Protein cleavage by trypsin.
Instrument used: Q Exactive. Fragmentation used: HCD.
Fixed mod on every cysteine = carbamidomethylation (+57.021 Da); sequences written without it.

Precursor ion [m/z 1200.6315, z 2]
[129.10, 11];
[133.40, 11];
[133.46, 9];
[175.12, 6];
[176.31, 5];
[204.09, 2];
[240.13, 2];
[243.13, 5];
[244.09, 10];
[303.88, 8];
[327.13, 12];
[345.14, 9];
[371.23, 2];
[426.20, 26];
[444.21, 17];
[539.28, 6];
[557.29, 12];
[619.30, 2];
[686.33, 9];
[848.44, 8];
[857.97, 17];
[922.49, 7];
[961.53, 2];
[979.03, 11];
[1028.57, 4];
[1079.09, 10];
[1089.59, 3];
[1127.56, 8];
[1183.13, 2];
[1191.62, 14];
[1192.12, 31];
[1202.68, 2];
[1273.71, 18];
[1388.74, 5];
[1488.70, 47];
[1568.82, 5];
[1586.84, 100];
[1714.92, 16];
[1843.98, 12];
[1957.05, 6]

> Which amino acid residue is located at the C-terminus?
Arginine, written R.

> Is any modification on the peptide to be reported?
No.

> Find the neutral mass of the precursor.
2399.248 Da, found by subtracting 1.00728 from the m/z and multiplying the difference by 2.

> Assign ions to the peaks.
y1 = 175.12 | y5 = 619.30 | y7 = 848.44 | y8 = 961.53 | y9 = 1089.59 | y10 = 1202.68 | y11 = 1273.71 | y12 = 1388.74 | y14 = 1586.84 | y15 = 1714.92 | y15^2 = 857.97 | y16 = 1843.98 | y16^2 = 922.49 | y17 = 1957.05 | y17^2 = 979.03 | y18^2 = 1028.57 | y19^2 = 1079.09 | b2 = 244.09 | b3 = 345.14 | b4 = 444.21 | b5 = 557.29 | b6 = 686.33 | b10 = 1127.56 | y14-H2O = 1568.82 | b3-H2O = 327.13 | b4-H2O = 426.20 | b5-H2O = 539.28 | parent-H2O^2 = 1191.62 | parent-NH3^2 = 1192.12 | int. IE = 243.13 | int. IEK = 371.23

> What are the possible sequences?
NETVIEKPTDALQITKEEVSR
Posterior probability: 0.99